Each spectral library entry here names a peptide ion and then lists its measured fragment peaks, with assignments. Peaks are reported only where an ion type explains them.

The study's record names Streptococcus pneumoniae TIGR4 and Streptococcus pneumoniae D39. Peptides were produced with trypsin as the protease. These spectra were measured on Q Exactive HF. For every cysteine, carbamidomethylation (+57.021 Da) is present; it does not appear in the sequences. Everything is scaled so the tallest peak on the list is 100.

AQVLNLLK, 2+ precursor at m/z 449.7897
86.097 34 imm. L/I
129.102 16 y1-H2O
130.086 16 y1-NH3
147.113 23 y1
172.108 8 a2
200.107 100 b2
260.197 23 y2
327.201 51 internal-VLN
341.219 46 internal-QVL
373.277 16 y3
440.286 19 internal-VLNL
470.294 8 y4-NH3
487.323 17 y4
600.410 19 y5
699.476 27 y6
Estimated probability: 99%